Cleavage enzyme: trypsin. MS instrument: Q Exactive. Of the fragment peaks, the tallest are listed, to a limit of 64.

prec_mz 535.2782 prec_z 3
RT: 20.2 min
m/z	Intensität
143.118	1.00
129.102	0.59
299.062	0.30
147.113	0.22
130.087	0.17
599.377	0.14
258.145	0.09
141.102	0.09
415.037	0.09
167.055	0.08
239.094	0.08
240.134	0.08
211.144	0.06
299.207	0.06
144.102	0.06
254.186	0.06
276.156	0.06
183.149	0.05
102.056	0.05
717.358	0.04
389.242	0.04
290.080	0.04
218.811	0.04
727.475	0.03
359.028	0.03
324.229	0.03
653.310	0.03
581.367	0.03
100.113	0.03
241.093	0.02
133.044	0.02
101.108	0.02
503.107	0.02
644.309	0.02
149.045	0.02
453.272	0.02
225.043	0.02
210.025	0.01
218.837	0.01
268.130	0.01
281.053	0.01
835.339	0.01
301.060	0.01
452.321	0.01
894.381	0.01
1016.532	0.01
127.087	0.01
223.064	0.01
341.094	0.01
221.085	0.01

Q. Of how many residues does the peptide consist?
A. It has 12 residues.

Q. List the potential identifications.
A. (+57.02)-LKEC(+57.02)C(+57.02)EKPLLEK
Reliability: 85%

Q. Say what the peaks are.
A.
101.108  immonium K
102.056  immonium E
129.102  y1-18
130.087  y1-17
133.044  immonium C(cam)
141.102  b2-18^2
143.118  a1
147.113  y1
183.149  internal PL-28
211.144  internal PL
258.145  y2-18
276.156  y2
290.080  internal EC(+57.02)
299.207  b2
324.229  internal PLL
389.242  y3
452.321  internal KPLL
453.272  internal PLLE
581.367  y5-18
599.377  y5
644.309  y10-18^2
653.310  y10^2
717.358  y11^2
727.475  y6
1016.532  y8

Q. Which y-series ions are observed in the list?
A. y1, y2, y3, y5, y6, y8, y10 and y11.

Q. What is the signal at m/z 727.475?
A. m/z 727.475 is labelled y6, which refers to the last 6 residues (KPLLEK), charge 1+.

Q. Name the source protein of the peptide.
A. Albumin (ALB, P02768), residues 299 to 310.